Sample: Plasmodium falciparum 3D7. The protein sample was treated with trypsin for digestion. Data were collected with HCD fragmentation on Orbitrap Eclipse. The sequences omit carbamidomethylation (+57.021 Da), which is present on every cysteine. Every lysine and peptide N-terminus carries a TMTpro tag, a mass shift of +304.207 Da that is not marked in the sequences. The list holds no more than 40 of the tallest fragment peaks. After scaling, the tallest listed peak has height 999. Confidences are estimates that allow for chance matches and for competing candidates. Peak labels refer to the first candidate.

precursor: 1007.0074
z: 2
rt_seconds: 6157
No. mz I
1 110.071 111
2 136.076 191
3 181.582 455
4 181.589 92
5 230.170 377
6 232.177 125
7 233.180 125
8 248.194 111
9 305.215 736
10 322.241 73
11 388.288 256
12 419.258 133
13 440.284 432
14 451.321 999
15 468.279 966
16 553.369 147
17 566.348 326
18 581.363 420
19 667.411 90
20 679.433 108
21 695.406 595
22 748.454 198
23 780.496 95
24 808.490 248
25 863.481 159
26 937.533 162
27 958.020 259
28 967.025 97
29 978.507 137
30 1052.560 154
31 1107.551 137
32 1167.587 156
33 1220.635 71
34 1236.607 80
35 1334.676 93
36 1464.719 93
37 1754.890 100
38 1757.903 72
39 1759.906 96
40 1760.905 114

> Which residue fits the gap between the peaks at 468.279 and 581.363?
The residue matching the gap of 113.084 is leucine or isoleucine (L/I), residue mass 113.084.

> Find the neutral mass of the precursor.
The m/z less the proton mass (1.00728), all multiplied by 2, is 2012.000 Da.

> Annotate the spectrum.
451.321 y1, 566.348 y2, 679.433 y3, 468.279 b1, 581.363 b2, 695.406 b3, 808.490 b4, 937.533 b5, 1052.560 b6, 1167.587 b7, 748.454 y4-98, 863.481 y5-98, 978.507 y6-98, 1107.551 y7-98, 1220.635 y8-98, 1334.676 y9-98, 1236.607 b8-98, 1464.719 b10-98, 440.284 a1, 553.369 a2, 667.411 a3, 780.496 a4, 958.020 p-98^2, 136.076 imm Y, 305.215 whole tag

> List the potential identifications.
{"YINIEDDS[Phospho]IDK": 0.99}

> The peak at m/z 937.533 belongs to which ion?
For m/z 937.533, the assignment is b5: the first 5 residues (YINIE), charge 1+.

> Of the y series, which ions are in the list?
y1, y2 and y3.